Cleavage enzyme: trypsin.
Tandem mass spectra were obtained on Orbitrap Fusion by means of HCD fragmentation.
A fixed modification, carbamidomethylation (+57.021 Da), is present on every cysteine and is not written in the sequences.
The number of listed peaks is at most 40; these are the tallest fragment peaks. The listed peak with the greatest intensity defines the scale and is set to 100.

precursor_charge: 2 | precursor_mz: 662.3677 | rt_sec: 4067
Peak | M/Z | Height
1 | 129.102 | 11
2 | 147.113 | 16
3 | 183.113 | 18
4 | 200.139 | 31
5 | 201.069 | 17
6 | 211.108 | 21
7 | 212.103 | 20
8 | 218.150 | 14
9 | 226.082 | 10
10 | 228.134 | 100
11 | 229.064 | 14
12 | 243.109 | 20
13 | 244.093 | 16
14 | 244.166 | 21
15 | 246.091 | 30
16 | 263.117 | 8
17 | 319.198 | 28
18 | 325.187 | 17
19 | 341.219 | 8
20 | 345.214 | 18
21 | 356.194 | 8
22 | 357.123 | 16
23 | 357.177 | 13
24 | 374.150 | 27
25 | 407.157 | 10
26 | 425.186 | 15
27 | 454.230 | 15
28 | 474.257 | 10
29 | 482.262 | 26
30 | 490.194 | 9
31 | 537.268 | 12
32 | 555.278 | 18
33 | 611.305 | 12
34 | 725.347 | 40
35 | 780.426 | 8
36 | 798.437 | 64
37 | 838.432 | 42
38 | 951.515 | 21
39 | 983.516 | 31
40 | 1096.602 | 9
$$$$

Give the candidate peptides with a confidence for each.
#1 LNIGQPNIETPK (confidence 99%)

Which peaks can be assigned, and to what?
y1-H2O: 129.10
y1: 147.11
a2: 200.14
b2-NH3: 211.11
b2: 228.13
y2: 244.17
internal PNI: 325.19
b3: 341.22
y3: 345.21
internal NIE: 357.18
internal PNIE: 454.23
y4: 474.26
internal PNIET: 555.28
y7-H2O: 780.43
y7: 798.44
y9: 983.52
y10: 1096.60
Looks chimeric with: MNQLINEYTAK [z=2] - y2 218.15, b2 246.09, y3 319.20, b3 374.15, y4 482.26, y5 611.31, y6 725.35, y7 838.43, y8 951.52